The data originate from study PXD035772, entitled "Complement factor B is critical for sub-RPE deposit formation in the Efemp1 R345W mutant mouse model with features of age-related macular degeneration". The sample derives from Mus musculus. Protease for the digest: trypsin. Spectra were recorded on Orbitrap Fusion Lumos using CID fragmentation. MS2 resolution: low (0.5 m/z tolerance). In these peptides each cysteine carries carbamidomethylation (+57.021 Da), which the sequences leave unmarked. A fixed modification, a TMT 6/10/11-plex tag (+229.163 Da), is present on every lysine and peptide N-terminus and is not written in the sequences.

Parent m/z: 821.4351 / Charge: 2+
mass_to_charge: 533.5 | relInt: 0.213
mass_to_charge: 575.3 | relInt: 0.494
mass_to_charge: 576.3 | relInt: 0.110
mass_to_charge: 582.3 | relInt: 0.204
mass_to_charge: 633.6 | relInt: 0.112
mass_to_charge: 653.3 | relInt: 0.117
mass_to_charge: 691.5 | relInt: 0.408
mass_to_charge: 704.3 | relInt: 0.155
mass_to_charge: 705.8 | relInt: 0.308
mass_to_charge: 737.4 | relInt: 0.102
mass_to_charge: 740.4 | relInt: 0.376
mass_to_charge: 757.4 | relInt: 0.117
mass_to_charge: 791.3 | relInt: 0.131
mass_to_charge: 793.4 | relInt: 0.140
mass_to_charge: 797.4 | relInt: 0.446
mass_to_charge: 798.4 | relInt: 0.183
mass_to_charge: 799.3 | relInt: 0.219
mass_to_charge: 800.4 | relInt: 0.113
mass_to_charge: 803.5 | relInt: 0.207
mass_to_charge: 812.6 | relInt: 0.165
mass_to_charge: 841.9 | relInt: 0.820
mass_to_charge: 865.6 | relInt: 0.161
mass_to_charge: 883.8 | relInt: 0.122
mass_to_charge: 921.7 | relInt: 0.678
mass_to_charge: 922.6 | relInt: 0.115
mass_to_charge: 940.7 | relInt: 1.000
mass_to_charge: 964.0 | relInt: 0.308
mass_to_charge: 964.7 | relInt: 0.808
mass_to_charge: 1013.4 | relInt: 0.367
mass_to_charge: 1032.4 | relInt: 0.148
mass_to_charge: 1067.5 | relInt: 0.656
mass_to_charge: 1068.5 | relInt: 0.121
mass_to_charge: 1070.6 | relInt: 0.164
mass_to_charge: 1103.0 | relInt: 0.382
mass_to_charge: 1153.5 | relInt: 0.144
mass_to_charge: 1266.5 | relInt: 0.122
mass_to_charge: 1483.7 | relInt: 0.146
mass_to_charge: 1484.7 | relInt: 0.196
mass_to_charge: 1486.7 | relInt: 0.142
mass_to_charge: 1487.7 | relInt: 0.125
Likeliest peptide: MQSQFTDAQK
Chance of being right: 0.99
Modified residues: only the fixed ones; Formula: C65[13C]8H118N16[15N]2O22S; Monoisotopic mass: 1640.8598 Da; Intensity explained: 18%; From protein: Desmoplakin (Dsp, E9Q557); Protein positions: 620-629; Residues the ladder does not order: M1-Q2, S3-Q4, T6-D7, A8-Q9
Fragment matches:
mass_to_charge: 533.5 | relInt: 0.213 | label: ?
mass_to_charge: 575.3 | relInt: 0.494 | label: y3
mass_to_charge: 576.3 | relInt: 0.110 | label: ?
mass_to_charge: 582.3 | relInt: 0.204 | label: ?
mass_to_charge: 633.6 | relInt: 0.112 | label: ?
mass_to_charge: 653.3 | relInt: 0.117 | label: ?
mass_to_charge: 691.5 | relInt: 0.408 | label: ?
mass_to_charge: 704.3 | relInt: 0.155 | label: b4
mass_to_charge: 705.8 | relInt: 0.308 | label: ?
mass_to_charge: 737.4 | relInt: 0.102 | label: ?
mass_to_charge: 740.4 | relInt: 0.376 | label: ?
mass_to_charge: 757.4 | relInt: 0.117 | label: ?
mass_to_charge: 791.3 | relInt: 0.131 | label: y5
mass_to_charge: 793.4 | relInt: 0.140 | label: ?
mass_to_charge: 797.4 | relInt: 0.446 | label: ?
mass_to_charge: 798.4 | relInt: 0.183 | label: ?
mass_to_charge: 799.3 | relInt: 0.219 | label: ?
mass_to_charge: 800.4 | relInt: 0.113 | label: ?
mass_to_charge: 803.5 | relInt: 0.207 | label: ?
mass_to_charge: 812.6 | relInt: 0.165 | label: precursor-H2O++
mass_to_charge: 841.9 | relInt: 0.820 | label: ?
mass_to_charge: 865.6 | relInt: 0.161 | label: ?
mass_to_charge: 883.8 | relInt: 0.122 | label: ?
mass_to_charge: 921.7 | relInt: 0.678 | label: ?
mass_to_charge: 922.6 | relInt: 0.115 | label: ?
mass_to_charge: 940.7 | relInt: 1.000 | label: ?
mass_to_charge: 964.0 | relInt: 0.308 | label: ?
mass_to_charge: 964.7 | relInt: 0.808 | label: ?
mass_to_charge: 1013.4 | relInt: 0.367 | label: ?
mass_to_charge: 1032.4 | relInt: 0.148 | label: ?
mass_to_charge: 1067.5 | relInt: 0.656 | label: b7
mass_to_charge: 1068.5 | relInt: 0.121 | label: b7 13C
mass_to_charge: 1070.6 | relInt: 0.164 | label: ?
mass_to_charge: 1103.0 | relInt: 0.382 | label: ?
mass_to_charge: 1153.5 | relInt: 0.144 | label: y8
mass_to_charge: 1266.5 | relInt: 0.122 | label: b9
mass_to_charge: 1483.7 | relInt: 0.146 | label: ?
mass_to_charge: 1484.7 | relInt: 0.196 | label: ?
mass_to_charge: 1486.7 | relInt: 0.142 | label: ?
mass_to_charge: 1487.7 | relInt: 0.125 | label: ?